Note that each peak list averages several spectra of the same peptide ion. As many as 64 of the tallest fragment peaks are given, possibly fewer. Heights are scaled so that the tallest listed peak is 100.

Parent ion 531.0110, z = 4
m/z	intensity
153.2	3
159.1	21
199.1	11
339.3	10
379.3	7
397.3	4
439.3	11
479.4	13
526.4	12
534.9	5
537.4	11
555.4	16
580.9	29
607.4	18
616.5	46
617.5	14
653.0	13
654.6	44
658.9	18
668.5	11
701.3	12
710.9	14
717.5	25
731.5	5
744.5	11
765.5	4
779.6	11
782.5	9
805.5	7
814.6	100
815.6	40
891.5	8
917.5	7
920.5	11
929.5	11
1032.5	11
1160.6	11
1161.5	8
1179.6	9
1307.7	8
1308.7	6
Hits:
- FDWDHPMHLQPTSPTAIK - high
Monoisotopic mass: 2120.0149 Da | Share of listed intensity explained: 60% | Cleavages seen: 8 of 17 | Order not shown by the fragments: D2-D4, P6-M7, H8-L9, S13-K18
Assignments:
153.2	3	none
159.1	21	immonium W
199.1	11	none
339.3	10	none
379.3	7	none
397.3	4	none
439.3	11	none
479.4	13	none
526.4	12	none
534.9	5	none
537.4	11	none
555.4	16	none
580.9	29	none
607.4	18	none
616.5	46	y6
617.5	14	y6 iso1
653.0	13	none
654.6	44	b10++
658.9	18	y17+++
668.5	11	none
701.3	12	b5
710.9	14	y13++
717.5	25	y7
731.5	5	none
744.5	11	b12-H2O++
765.5	4	none
779.6	11	y14++
782.5	9	none
805.5	7	none
814.6	100	y8
815.6	40	y8 iso1
891.5	8	none
917.5	7	none
920.5	11	none
929.5	11	b7
1032.5	11	none
1160.6	11	none
1161.5	8	none
1179.6	9	b9
1307.7	8	b10
1308.7	6	b10 iso1

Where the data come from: The biological source of the sample is Zea mays. Fragmentation was carried out by HCD. Low-resolution MS/MS; allow 0.5 m/z on fragment masses.